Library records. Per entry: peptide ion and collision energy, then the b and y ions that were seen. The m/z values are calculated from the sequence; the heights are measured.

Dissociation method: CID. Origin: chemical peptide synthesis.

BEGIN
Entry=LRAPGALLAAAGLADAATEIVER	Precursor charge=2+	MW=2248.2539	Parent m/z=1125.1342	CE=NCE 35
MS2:
mass: 341.230, y: 0.010, ion: b3
mass: 403.230, y: 0.010, ion: y3
mass: 495.304, y: 0.030, ion: b5
mass: 516.314, y: 0.120, ion: y4
mass: 531.825, y: 0.010, ion: b12++
mass: 566.341, y: 0.030, ion: b6
mass: 588.367, y: 0.010, ion: b13++
mass: 594.317, y: 0.020, ion: y11++
mass: 645.357, y: 0.020, ion: y5
mass: 679.425, y: 0.030, ion: b7
mass: 681.399, y: 0.020, ion: b15++
mass: 693.865, y: 0.010, ion: y14++
mass: 729.383, y: 0.020, ion: y15++
mass: 746.404, y: 0.030, ion: y6
mass: 752.436, y: 0.020, ion: b17++
mass: 792.509, y: 0.030, ion: b8
mass: 817.441, y: 0.050, ion: y7
mass: 863.546, y: 0.060, ion: b9
mass: 867.481, y: 0.020, ion: b19++
mass: 888.479, y: 1.000, ion: y8
mass: 906.497, y: 0.040, ion: y19++
mass: 924.023, y: 0.030, ion: b20++
mass: 934.583, y: 0.050, ion: b10
mass: 955.023, y: 0.030, ion: y20++
mass: 973.557, y: 0.010, ion: b21++
mass: 990.542, y: 0.030, ion: y21++
mass: 1003.505, y: 0.090, ion: y9
mass: 1005.620, y: 0.090, ion: b11
mass: 1038.078, y: 0.020, ion: b22++
mass: 1062.642, y: 0.060, ion: b12
mass: 1068.592, y: 0.030, ion: y22++
mass: 1074.543, y: 0.080, ion: y10
mass: 1175.726, y: 0.030, ion: b13
mass: 1187.627, y: 0.050, ion: y11
mass: 1244.648, y: 0.110, ion: y12
mass: 1246.763, y: 0.090, ion: b14
mass: 1315.685, y: 0.090, ion: y13
mass: 1361.790, y: 0.680, ion: b15
mass: 1386.722, y: 0.080, ion: y14
mass: 1432.827, y: 0.020, ion: b16
mass: 1457.759, y: 0.060, ion: y15
mass: 1503.864, y: 0.020, ion: b17
mass: 1570.844, y: 0.030, ion: y16
mass: 1683.928, y: 0.010, ion: y17
mass: 1733.954, y: 0.030, ion: b19
mass: 1909.039, y: 0.010, ion: y20
END

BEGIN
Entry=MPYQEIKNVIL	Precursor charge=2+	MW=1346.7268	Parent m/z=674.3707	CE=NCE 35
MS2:
mass: 229.101, y: 0.020, ion: b2
mass: 245.186, y: 0.120, ion: y2
mass: 344.254, y: 0.020, ion: y3
mass: 392.164, y: 0.080, ion: b3
mass: 414.763, y: 0.040, ion: y7++
mass: 445.726, y: 0.010, ion: b7++
mass: 458.297, y: 0.020, ion: y4
mass: 478.792, y: 0.020, ion: y8++
mass: 502.747, y: 0.110, ion: b8++
mass: 520.222, y: 0.100, ion: b4
mass: 552.281, y: 0.900, ion: b9++
mass: 560.324, y: 0.040, ion: y9++
mass: 586.392, y: 0.330, ion: y5
mass: 608.850, y: 1.000, ion: y10++
mass: 649.265, y: 0.240, ion: b5
mass: 699.476, y: 0.090, ion: y6
mass: 762.349, y: 0.640, ion: b6
mass: 828.519, y: 0.040, ion: y7
mass: 890.444, y: 0.150, ion: b7
mass: 956.578, y: 0.030, ion: y8
mass: 1004.487, y: 0.060, ion: b8
mass: 1103.555, y: 0.450, ion: b9
mass: 1119.641, y: 0.040, ion: y9
mass: 1216.694, y: 0.050, ion: y10
END

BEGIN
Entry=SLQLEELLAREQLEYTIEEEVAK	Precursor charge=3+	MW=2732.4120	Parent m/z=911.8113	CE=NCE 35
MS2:
mass: 317.218, y: 0.060, ion: y3
mass: 329.182, y: 0.040, ion: b3
mass: 352.677, y: 0.010, ion: y6++
mass: 409.219, y: 0.010, ion: y7++
mass: 442.266, y: 0.040, ion: b4
mass: 446.261, y: 0.120, ion: y4
mass: 459.743, y: 0.020, ion: y8++
mass: 541.274, y: 0.060, ion: y9++
mass: 571.309, y: 0.060, ion: b5
mass: 575.304, y: 0.240, ion: y5
mass: 577.332, y: 0.210, ion: b10++
mass: 605.796, y: 0.070, ion: y10++
mass: 641.854, y: 0.130, ion: b11++
mass: 662.338, y: 0.050, ion: y11++
mass: 700.351, y: 0.090, ion: b6
mass: 704.346, y: 0.690, ion: y6
mass: 705.883, y: 0.470, ion: b12++
mass: 726.367, y: 0.110, ion: y12++
mass: 762.425, y: 0.740, ion: b13++
mass: 790.888, y: 0.130, ion: y13++
mass: 813.435, y: 0.200, ion: b7
mass: 817.430, y: 0.610, ion: y7
mass: 826.946, y: 1.000, ion: b14++
mass: 868.939, y: 0.700, ion: y14++
mass: 904.457, y: 0.250, ion: y15++
mass: 918.478, y: 0.110, ion: y8
mass: 926.519, y: 0.130, ion: b8
mass: 959.002, y: 0.510, ion: b16++
mass: 960.999, y: 0.180, ion: y16++
mass: 997.556, y: 0.240, ion: b9
mass: 1015.544, y: 0.140, ion: b17++
mass: 1017.541, y: 0.150, ion: y17++
mass: 1080.065, y: 0.250, ion: b18++
mass: 1081.541, y: 0.860, ion: y9
mass: 1144.586, y: 0.100, ion: b19++
mass: 1146.584, y: 0.100, ion: y19++
mass: 1153.658, y: 0.290, ion: b10
mass: 1203.126, y: 0.240, ion: y20++
mass: 1209.108, y: 0.140, ion: b20++
mass: 1210.584, y: 0.440, ion: y10
mass: 1258.642, y: 0.360, ion: b21++
mass: 1267.155, y: 0.050, ion: y21++
mass: 1282.700, y: 0.140, ion: b11
mass: 1294.161, y: 0.140, ion: b22++
mass: 1323.668, y: 0.150, ion: y11
mass: 1410.759, y: 0.100, ion: b12
mass: 1451.726, y: 0.020, ion: y12
mass: 1523.843, y: 0.050, ion: b13
mass: 1580.769, y: 0.060, ion: y13
mass: 1652.885, y: 0.020, ion: b14
mass: 1815.949, y: 0.010, ion: b15
END

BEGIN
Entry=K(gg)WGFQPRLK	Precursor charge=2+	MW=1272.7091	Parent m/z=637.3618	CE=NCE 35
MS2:
mass: 260.197, y: 0.030, ion: y2
mass: 416.298, y: 0.040, ion: y3
mass: 423.253, y: 0.040, ion: y7++
mass: 429.224, y: 0.240, ion: b2
mass: 429.716, y: 0.040, ion: b6++
mass: 486.246, y: 0.070, ion: b3
mass: 507.767, y: 0.070, ion: b7++
mass: 513.351, y: 0.700, ion: y4
mass: 516.293, y: 0.090, ion: y8++
mass: 564.309, y: 0.080, ion: b8++
mass: 641.409, y: 0.020, ion: y5
mass: 761.373, y: 0.320, ion: b5
mass: 788.478, y: 0.140, ion: y6
mass: 845.499, y: 1.000, ion: y7
mass: 858.426, y: 0.020, ion: b6
mass: 1014.527, y: 0.050, ion: b7
mass: 1031.578, y: 0.100, ion: y8
mass: 1127.611, y: 0.050, ion: b8
END

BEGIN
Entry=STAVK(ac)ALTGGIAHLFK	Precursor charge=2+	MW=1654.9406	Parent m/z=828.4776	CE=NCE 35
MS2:
mass: 260.124, y: 0.050, ion: b3
mass: 294.181, y: 0.120, ion: y2
mass: 359.193, y: 0.070, ion: b4
mass: 407.265, y: 0.180, ion: y3
mass: 407.737, y: 0.030, ion: b8++
mass: 421.748, y: 0.010, ion: y8++
mass: 436.248, y: 0.020, ion: b9++
mass: 472.272, y: 0.010, ion: y9++
mass: 521.301, y: 0.020, ion: b11++
mass: 529.298, y: 0.110, ion: b5
mass: 544.324, y: 0.360, ion: y4
mass: 556.819, y: 0.020, ion: b12++
mass: 564.332, y: 0.140, ion: y11++
mass: 600.335, y: 0.160, ion: b6
mass: 615.361, y: 0.380, ion: y5
mass: 625.349, y: 0.100, ion: b13++
mass: 649.385, y: 0.240, ion: y12++
mass: 681.891, y: 0.040, ion: b14++
mass: 698.919, y: 0.230, ion: y13++
mass: 713.419, y: 0.140, ion: b7
mass: 728.445, y: 0.110, ion: y6
mass: 734.438, y: 0.250, ion: y14++
mass: 755.425, y: 0.070, ion: b15++
mass: 785.467, y: 0.420, ion: y7
mass: 814.467, y: 0.140, ion: b8
mass: 842.488, y: 0.790, ion: y8
mass: 871.488, y: 0.050, ion: b9
mass: 928.510, y: 0.080, ion: b10
mass: 943.536, y: 1.000, ion: y9
mass: 1041.594, y: 0.100, ion: b11
mass: 1056.620, y: 0.760, ion: y10
mass: 1112.631, y: 0.100, ion: b12
mass: 1127.657, y: 0.950, ion: y11
mass: 1249.690, y: 0.250, ion: b13
mass: 1297.763, y: 0.370, ion: y12
mass: 1362.774, y: 0.370, ion: b14
mass: 1396.831, y: 0.040, ion: y13
mass: 1467.868, y: 0.010, ion: y14
mass: 1509.842, y: 0.210, ion: b15
END

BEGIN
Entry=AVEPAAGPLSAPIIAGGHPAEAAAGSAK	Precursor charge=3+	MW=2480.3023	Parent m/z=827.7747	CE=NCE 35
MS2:
mass: 539.282, y: 0.147, ion: b6
mass: 596.304, y: 0.088, ion: b7
mass: 597.797, y: 0.029, ion: y14++
mass: 759.407, y: 0.176, ion: y17++
mass: 794.926, y: 0.206, ion: y18++
mass: 805.438, y: 0.059, ion: b18++
mass: 806.441, y: 0.088, ion: b9
mass: 838.442, y: 0.118, ion: y19++
mass: 872.447, y: 0.059, ion: y10
mass: 893.473, y: 0.059, ion: b10
mass: 894.984, y: 0.029, ion: y20++
mass: 943.510, y: 0.500, ion: y21++
mass: 972.021, y: 1.000, ion: y22++
mass: 1007.539, y: 0.294, ion: y23++
mass: 1043.058, y: 0.059, ion: y24++
mass: 1091.584, y: 0.412, ion: y25++
END

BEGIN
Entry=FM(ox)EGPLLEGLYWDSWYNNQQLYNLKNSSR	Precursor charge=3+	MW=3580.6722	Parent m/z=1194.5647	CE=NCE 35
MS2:
mass: 409.728, y: 0.020, ion: y7++
mass: 424.154, y: 0.030, ion: b3
mass: 463.226, y: 0.020, ion: y4
mass: 481.175, y: 0.040, ion: b4
mass: 491.259, y: 0.020, ion: y8++
mass: 547.801, y: 0.030, ion: y9++
mass: 578.228, y: 0.010, ion: b5
mass: 591.321, y: 0.050, ion: y5
mass: 611.831, y: 0.030, ion: y10++
mass: 675.860, y: 0.020, ion: y11++
mass: 691.312, y: 0.080, ion: b6
mass: 704.405, y: 0.040, ion: y6
mass: 732.881, y: 0.100, ion: y12++
mass: 789.903, y: 0.080, ion: y13++
mass: 804.396, y: 0.120, ion: b7
mass: 818.448, y: 0.110, ion: y7
mass: 871.434, y: 0.180, ion: y14++
mass: 933.439, y: 0.130, ion: b8
mass: 964.474, y: 0.120, ion: y15++
mass: 981.511, y: 0.160, ion: y8
mass: 990.460, y: 0.050, ion: b9
mass: 1007.990, y: 0.180, ion: y16++
mass: 1065.504, y: 0.260, ion: y17++
mass: 1094.595, y: 0.060, ion: y9
mass: 1103.544, y: 0.100, ion: b10
mass: 1158.543, y: 0.500, ion: y18++
mass: 1222.654, y: 0.080, ion: y10
mass: 1240.075, y: 0.300, ion: y19++
mass: 1266.608, y: 0.120, ion: b11
mass: 1296.617, y: 0.080, ion: y20++
mass: 1325.128, y: 1.000, ion: y21++
mass: 1350.712, y: 0.030, ion: y11
mass: 1389.649, y: 0.840, ion: y22++
mass: 1446.191, y: 0.910, ion: y23++
mass: 1452.687, y: 0.070, ion: b12
mass: 1464.755, y: 0.060, ion: y12
mass: 1502.733, y: 0.030, ion: y24++
mass: 1551.259, y: 0.610, ion: y25++
mass: 1560.234, y: 0.030, ion: b25++
mass: 1567.714, y: 0.070, ion: b13
mass: 1578.798, y: 0.020, ion: y13
mass: 1579.770, y: 0.560, ion: y26++
mass: 1644.292, y: 0.510, ion: y27++
mass: 1654.746, y: 0.030, ion: b14
mass: 1660.771, y: 0.030, ion: b27++
mass: 1741.862, y: 0.020, ion: y14
mass: 1840.825, y: 0.030, ion: b15
END

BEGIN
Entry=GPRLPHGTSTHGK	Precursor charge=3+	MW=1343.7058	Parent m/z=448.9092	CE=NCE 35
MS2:
mass: 204.134, y: 0.062, ion: y2
mass: 261.163, y: 0.031, ion: b5++
mass: 315.664, y: 0.625, ion: y6++
mass: 329.693, y: 1.000, ion: b6++
mass: 341.193, y: 0.031, ion: y3
mass: 344.175, y: 0.125, ion: y7++
mass: 358.204, y: 0.219, ion: b7++
mass: 408.727, y: 0.094, ion: b8++
mass: 412.704, y: 0.031, ion: y8++
mass: 424.267, y: 0.062, ion: b4
mass: 442.241, y: 0.094, ion: y4
mass: 502.767, y: 0.031, ion: b10++
mass: 529.273, y: 0.094, ion: y5
mass: 571.297, y: 0.219, ion: b11++
mass: 599.807, y: 0.281, ion: b12++
mass: 630.321, y: 0.125, ion: y6
mass: 658.378, y: 0.094, ion: b6
mass: 687.342, y: 0.531, ion: y7
END

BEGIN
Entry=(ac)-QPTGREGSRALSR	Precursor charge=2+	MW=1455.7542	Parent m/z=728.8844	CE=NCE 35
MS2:
mass: 428.201, y: 0.020, ion: b8++
mass: 446.272, y: 0.070, ion: y4
mass: 506.252, y: 0.030, ion: b9++
mass: 516.289, y: 0.010, ion: y9++
mass: 541.771, y: 0.020, ion: b10++
mass: 544.800, y: 0.020, ion: y10++
mass: 582.299, y: 0.110, ion: b5
mass: 598.313, y: 0.100, ion: b11++
mass: 602.373, y: 0.020, ion: y5
mass: 641.829, y: 0.600, ion: b12++
mass: 643.850, y: 0.060, ion: y12++
mass: 689.405, y: 0.200, ion: y6
mass: 711.342, y: 1.000, ion: b6
mass: 746.427, y: 0.090, ion: y7
mass: 768.363, y: 0.020, ion: b7
mass: 855.396, y: 0.020, ion: b8
mass: 875.469, y: 0.040, ion: y8
mass: 1011.497, y: 0.040, ion: b9
mass: 1195.618, y: 0.020, ion: b11
mass: 1282.650, y: 0.030, ion: b12
END

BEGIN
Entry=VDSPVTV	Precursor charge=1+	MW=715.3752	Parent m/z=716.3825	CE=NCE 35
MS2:
mass: 219.134, y: 0.030, ion: y2
mass: 302.135, y: 0.020, ion: b3
mass: 399.187, y: 0.130, ion: b4
mass: 415.255, y: 0.770, ion: y4
mass: 498.256, y: 0.690, ion: b5
mass: 502.287, y: 0.400, ion: y5
mass: 599.304, y: 1.000, ion: b6
mass: 617.314, y: 0.040, ion: y6
END